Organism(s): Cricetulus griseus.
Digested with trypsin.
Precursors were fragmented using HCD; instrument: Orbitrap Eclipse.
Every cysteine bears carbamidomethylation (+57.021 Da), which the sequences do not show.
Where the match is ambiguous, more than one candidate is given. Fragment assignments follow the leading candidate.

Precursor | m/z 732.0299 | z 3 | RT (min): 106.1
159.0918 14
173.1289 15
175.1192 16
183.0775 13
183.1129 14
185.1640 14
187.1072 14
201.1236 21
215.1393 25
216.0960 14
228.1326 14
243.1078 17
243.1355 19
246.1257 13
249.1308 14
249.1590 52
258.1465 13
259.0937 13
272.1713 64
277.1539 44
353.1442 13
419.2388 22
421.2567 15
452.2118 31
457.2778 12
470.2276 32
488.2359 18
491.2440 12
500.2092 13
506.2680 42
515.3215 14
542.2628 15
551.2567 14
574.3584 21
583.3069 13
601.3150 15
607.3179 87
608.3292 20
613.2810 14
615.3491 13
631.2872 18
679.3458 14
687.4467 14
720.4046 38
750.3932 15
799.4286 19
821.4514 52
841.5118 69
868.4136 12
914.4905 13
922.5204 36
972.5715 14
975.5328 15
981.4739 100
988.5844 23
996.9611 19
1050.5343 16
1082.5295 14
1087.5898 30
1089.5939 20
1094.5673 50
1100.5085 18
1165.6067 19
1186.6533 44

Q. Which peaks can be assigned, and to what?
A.
y1 +R 175.1192
y2 +P 272.1713
y3 +F 419.2388
y4 +S 506.2680
y5 +T 607.3179
y6 +I 720.4046
y7 +T 821.4514
y8 +C 981.4739
y8^2 491.2440
y9 +L 1094.5673
y10 +A 1165.6067
y10^2 583.3069
b5 488.2359
b6 +L 601.3150
b11 1100.5085
b2-H2O 183.0775
b5-H2O 470.2276
b11-H2O 1082.5295
int. SV 187.1072
int. TI 215.1393
int. NQ 243.1078

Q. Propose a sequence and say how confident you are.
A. EATSVLGENQALCTITSFPR - 0.99